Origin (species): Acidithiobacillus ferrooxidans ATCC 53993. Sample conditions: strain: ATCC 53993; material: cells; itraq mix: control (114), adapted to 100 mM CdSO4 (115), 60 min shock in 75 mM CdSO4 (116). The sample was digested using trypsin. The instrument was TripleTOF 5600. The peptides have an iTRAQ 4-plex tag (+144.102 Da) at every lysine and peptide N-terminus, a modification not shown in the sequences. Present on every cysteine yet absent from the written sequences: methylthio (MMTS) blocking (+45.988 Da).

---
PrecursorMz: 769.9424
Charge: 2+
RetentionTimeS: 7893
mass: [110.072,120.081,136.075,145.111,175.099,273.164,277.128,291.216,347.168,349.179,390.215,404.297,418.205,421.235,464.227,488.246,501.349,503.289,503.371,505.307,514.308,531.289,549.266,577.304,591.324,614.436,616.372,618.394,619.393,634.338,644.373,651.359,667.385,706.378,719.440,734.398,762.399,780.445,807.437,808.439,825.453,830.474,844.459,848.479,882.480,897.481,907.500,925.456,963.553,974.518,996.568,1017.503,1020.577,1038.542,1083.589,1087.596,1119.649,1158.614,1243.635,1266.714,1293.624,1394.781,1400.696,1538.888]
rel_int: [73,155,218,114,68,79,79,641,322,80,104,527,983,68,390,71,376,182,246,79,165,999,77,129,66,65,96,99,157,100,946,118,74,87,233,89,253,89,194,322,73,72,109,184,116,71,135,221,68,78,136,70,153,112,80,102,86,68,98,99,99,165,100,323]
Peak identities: immonium F at 120.081; immonium Y at 136.075; whole tag at 145.111; y1 at 291.216; y2 at 404.297; b3 at 464.227; y3 at 501.349; b4 at 577.304; y4 at 614.436; b5 at 634.338; a6 at 734.398; b6 at 762.399; b7 at 925.456; b8 at 1038.542; p at 1538.888
Interpretation: GFDIGQYIPIK
Assignment confidence: confident
PTMs: only the fixed ones | Monoisotopic mass: 1537.8748 Da | Error: -3.0 ppm | Matched intensity: 31% | Observed mass: 1537.870 Da | Order taken from the database: G1-D3